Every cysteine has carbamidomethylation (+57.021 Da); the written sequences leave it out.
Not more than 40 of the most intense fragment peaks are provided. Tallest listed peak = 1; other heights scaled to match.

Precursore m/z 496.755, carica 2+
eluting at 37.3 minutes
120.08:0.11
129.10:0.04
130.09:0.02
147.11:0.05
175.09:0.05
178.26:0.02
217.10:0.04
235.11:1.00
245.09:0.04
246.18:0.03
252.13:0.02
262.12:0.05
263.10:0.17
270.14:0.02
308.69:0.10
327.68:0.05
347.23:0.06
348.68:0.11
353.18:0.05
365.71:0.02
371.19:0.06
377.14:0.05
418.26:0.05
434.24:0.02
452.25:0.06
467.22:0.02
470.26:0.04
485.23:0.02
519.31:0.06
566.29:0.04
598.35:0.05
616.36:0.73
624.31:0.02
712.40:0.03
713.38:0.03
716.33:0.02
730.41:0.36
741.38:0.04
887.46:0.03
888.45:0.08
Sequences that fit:
- DFNPTATVK (very strong)
Mods: none
Elemental formula: C44H69N11O15
Explained intensity: 83%
Source protein: hexokinase (HK1, A0A8I5P3E1)
Precursor neutral mass: 991.495 Da
Annotated peaks: imm F (120.08), y1-H2O (129.10), y1-NH3 (130.09), y1 (147.11), a2 (235.11), b2-H2O (245.09), y2 (246.18), int PTA-H2O (252.13), int FN (262.12), b2 (263.10), int PTA (270.14), y6++ (308.69), y3 (347.23), y7++ (365.71), int PTAT (371.19), b3 (377.14), y4 (418.26), int PTATV (470.26), y5 (519.31), y6-H2O (598.35), y6 (616.36), y7-H2O (712.40), y7-NH3 (713.38), y7 (730.41)

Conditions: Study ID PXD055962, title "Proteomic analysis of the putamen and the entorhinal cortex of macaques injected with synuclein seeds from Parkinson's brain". Putamen and entorhinal cortex patches lysed in RIPA; 5 µg protein short SDS-PAGE, in-gel trypsin digestion, peptide extraction; label-free LC-MS/MS on Orbitrap Fusion Lumos. Recorded for this sample: organism: Papio (baboon). The digest was prepared with trypsin. The instrument was Orbitrap Fusion Lumos, and the fragmentation method was HCD.